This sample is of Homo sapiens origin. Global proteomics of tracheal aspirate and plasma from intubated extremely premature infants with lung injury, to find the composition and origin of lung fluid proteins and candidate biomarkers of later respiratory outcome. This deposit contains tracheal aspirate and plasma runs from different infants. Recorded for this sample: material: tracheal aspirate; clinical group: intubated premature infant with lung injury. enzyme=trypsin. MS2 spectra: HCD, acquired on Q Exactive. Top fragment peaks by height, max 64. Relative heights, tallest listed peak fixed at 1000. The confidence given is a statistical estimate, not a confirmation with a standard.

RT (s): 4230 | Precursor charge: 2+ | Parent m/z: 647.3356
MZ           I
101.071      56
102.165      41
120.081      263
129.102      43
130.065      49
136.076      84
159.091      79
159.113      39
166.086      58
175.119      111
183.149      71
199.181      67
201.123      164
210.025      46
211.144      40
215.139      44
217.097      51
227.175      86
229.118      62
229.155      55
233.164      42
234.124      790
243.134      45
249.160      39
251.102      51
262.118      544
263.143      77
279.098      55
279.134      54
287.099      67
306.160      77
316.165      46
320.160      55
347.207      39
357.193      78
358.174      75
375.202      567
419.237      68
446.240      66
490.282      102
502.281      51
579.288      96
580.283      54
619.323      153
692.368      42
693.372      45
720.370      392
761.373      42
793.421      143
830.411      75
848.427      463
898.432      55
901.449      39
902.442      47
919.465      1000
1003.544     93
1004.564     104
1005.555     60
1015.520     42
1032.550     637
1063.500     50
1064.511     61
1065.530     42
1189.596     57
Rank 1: NFLAQTEALMR
Reliability: firm, 99%
Calculated mass: 1292.6547 Da
Explained intensity: 68%
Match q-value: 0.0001
From protein: Glucose-6-phosphate isomerase (GPI, P06744)
Organism: Homo sapiens
Annotated peaks: Imm-Q = 101.071, Imm-F = 120.081, y(1) = 175.119, a(2) = 234.124, b(2) = 262.118, y(2) = 306.160, a(3) = 347.207, b(3)-H2O = 357.193, b(3)-NH3 = 358.174, b(3) = 375.202, b(4) = 446.240, y(4) = 490.282, y(5) = 619.323, y(6) = 720.370, y(7)-H2O = 830.411, y(7) = 848.427, y(8)-H2O = 901.449, y(8)-NH3 = 902.442, y(8) = 919.465, y(9)-NH3 = 1015.520, y(9) = 1032.550